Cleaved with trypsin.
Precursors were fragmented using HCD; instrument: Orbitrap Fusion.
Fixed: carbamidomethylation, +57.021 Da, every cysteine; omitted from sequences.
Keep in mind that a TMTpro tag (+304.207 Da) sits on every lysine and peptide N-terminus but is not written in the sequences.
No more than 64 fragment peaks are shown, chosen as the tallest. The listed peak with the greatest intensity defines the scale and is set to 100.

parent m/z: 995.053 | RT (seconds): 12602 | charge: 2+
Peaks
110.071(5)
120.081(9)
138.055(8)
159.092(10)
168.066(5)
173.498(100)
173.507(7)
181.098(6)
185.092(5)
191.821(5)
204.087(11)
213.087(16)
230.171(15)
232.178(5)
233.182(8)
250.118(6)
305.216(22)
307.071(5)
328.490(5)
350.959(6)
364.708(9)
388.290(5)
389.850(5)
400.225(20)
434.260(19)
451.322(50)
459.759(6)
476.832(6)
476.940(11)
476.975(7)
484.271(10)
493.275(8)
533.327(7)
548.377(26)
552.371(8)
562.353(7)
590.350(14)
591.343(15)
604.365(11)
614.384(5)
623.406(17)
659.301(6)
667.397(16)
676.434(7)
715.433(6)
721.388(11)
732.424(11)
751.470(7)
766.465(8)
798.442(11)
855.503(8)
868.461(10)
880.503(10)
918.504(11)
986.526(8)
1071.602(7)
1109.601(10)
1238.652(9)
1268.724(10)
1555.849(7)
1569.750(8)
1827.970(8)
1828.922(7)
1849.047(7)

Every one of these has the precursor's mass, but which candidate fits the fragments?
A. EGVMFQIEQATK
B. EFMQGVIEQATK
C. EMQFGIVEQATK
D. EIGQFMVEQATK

Answer: A
Ion matches (b and y): 13 for A, 9 for B, 9 for C and 11 for D.

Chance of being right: 0.99
Interpreted peaks: {"120.081": "immonium F", "305.216": "cleaved tag", "434.260": "b(1)", "451.322": "y(1)", "552.371": "y(2)", "562.353": "a(3)", "590.350": "b(3)", "623.406": "y(3)", "721.388": "b(4)", "751.470": "y(4)", "868.461": "b(5)", "880.503": "y(5)", "1109.601": "b(7)", "1238.652": "b(8)", "1268.724": "y(8)", "1555.849": "y(11)"}